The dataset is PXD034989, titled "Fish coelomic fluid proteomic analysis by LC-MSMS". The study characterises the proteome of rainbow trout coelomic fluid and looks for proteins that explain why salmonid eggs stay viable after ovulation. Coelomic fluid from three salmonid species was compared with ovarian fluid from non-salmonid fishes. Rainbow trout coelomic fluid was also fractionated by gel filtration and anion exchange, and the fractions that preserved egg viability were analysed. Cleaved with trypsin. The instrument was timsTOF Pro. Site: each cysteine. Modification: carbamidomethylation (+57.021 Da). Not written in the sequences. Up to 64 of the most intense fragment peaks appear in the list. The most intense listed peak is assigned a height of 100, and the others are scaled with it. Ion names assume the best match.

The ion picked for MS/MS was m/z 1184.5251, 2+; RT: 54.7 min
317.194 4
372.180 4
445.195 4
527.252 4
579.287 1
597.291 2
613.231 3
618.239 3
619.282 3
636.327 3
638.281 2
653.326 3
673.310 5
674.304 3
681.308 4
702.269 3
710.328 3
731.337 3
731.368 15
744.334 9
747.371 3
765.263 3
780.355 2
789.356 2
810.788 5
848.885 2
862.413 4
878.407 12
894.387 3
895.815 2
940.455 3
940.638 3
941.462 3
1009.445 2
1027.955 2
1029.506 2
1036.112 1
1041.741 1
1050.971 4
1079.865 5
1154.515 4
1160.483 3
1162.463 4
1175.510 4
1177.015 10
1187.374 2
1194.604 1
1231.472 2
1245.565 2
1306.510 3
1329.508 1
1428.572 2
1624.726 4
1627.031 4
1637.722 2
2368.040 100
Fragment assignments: 317.194 = y3 | 445.195 = b4 | 673.310 = b6 | 731.368 = y7 | 744.334 = b7 | 878.407 = y8 | 940.455 = b9 | 941.462 = b9 isotope | 1009.445 = y9 | 1175.510 = parent-H2O++ | 1245.565 = b12 | 1428.572 = y13 | 1624.726 = y15 | 2368.040 = parent
Rank 1: SVEEIDAPVSM[Oxidation]ANMM[Oxidation]PETSAAR 55% or SVEEIDAPVSM[Oxidation]ANM[Oxidation]MPETSAAR 35%
The site of the modification is ambiguous.
Protein: Alpha-2-macroglobulin-like (LOC115206172, A0A673Z6X6); Residues: 477-498